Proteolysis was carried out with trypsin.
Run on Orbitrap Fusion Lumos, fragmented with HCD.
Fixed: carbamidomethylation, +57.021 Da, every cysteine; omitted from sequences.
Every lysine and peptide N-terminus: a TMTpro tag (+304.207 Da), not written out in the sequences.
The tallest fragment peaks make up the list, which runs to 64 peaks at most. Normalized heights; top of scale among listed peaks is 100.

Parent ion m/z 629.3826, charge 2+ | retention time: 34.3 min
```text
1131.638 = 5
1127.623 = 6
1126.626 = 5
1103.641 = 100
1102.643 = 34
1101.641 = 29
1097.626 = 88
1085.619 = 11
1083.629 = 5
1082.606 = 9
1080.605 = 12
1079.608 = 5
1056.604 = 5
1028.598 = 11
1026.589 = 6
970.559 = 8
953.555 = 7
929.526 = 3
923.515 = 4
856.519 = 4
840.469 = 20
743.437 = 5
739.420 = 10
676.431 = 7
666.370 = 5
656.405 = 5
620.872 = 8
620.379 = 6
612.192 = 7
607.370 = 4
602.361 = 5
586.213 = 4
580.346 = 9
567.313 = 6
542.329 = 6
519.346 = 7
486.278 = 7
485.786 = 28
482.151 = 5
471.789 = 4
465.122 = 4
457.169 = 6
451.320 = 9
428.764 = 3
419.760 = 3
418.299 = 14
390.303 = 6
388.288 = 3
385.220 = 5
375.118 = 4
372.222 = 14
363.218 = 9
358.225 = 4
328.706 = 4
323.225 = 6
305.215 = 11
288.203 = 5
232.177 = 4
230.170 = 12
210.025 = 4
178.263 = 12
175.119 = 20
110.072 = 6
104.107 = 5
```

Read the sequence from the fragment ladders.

A neutral mass of 1256.751 Da follows from the precursor at m/z 629.3826 with charge 2+.

Reading from the C-terminal end, the y series starts at water plus a proton (19.018):
y1 175.119: +156.101 = R
y2 288.203: +113.084 = L/I
y 602.361: +314.158 = an unassigned stretch
y 739.420: +137.059 = H
y 840.469: +101.049 = T
Gap between the last y ion and the whole peptide (MH+): 417.29 = L/I with the terminal +304.21

b series | from N-terminus | start H+ (1.007):
b1 418.299: +417.292 = L/I with the terminal +304.21
b2 519.346: +101.047 = T
b3 656.405: +137.059 = H
b4 743.437: +87.032 = S
b5 856.519: +113.082 = L/I
b6 970.559: +114.040 = N
Last b -> MH+ - H2O (whole peptide): 269.19 = a gap (could be L/I + R, in either order)

The peptide that matches is LTHSLNIR, with a calculated mass of 1256.753 Da. The masses do not tell L from I, so that choice is not read from the ladders.

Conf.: 0.99
Annotation: 175.119 y1, 288.203 y2, 602.361 y5, 739.420 y6, 840.469 y7, 418.299 b1, 519.346 b2, 656.405 b3, 743.437 b4, 372.222 b4(2+), 856.519 b5, 428.764 b5(2+), 970.559 b6, 485.786 b6(2+), 542.329 b7(2+), 385.220 y3-NH3, 363.218 b4-H2O(2+), 419.760 b5-H2O(2+), 390.303 a1, 620.379 precursor-H2O(2+), 620.872 precursor-NH3(2+), 110.072 imm. H, 305.215 cleaved tag